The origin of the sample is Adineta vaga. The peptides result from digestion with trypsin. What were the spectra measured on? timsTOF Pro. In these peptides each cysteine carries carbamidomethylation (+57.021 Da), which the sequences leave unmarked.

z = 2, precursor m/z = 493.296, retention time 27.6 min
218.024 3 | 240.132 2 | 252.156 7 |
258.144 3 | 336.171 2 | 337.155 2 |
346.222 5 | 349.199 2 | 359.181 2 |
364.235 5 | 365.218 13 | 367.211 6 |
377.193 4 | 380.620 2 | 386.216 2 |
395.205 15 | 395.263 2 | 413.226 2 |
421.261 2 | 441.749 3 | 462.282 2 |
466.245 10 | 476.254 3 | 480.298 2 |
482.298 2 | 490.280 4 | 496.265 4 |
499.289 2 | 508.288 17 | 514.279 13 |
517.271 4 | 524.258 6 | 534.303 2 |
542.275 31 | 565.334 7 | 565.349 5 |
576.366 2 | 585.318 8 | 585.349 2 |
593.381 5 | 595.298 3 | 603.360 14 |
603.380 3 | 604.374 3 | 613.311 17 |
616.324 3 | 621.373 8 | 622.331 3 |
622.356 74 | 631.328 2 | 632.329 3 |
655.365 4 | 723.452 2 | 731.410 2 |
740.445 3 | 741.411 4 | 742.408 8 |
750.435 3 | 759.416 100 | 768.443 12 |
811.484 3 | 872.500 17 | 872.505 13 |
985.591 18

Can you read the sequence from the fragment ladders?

In neutral form, the 2+ precursor at m/z 493.296 has a mass of 984.577 Da.

Starting from water plus a proton (19.018), the y series reads from the C-terminus:
y? 365.218: +346.200 = an unread stretch
y? 565.334: +200.116 = a gap that could be L/I + S, or T + V
y? 622.356: +57.022 = G
y? 759.416: +137.060 = H
y? 872.500: +113.084 = L/I
Gap between the last y ion and the whole peptide (MH+): 113.08 = L/I

Here is the b series, read from the N-terminus and starting from a proton (1.007):
b? 364.235: +363.228 = an unread stretch
b? 421.261: +57.026 = G
b? 508.288: +87.027 = S
b? 621.373: +113.085 = L/I
b? 768.443: +147.070 = F
From the final b ion to the full peptide (MH+, water subtracted): 199.13 = a gap that could be A + K

The steps fix LLHGSLF<gap 199.13>, where a mass stands for residues that they leave open. Each L may be isoleucine.

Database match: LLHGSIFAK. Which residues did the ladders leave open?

Gap 199.13 -> AK (199.132)
The peptide's calculated mass is 984.576 Da.

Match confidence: very strong, 99%
Fragment matches: 365.218 = y3; 565.334 = y5; 622.356 = y6; 759.416 = y7; 872.500 = y8; 364.235 = b3; 421.261 = b4; 508.288 = b5; 621.373 = b6; 768.443 = b7; 741.411 = y7-H2O; 346.222 = b3-H2O; 490.280 = b5-H2O; 603.360 = b6-H2O; 750.435 = b7-H2O; 593.381 = a6; 740.445 = a7; 985.591 = precursor; 258.144 = internal GSI; 395.205 = internal LHGS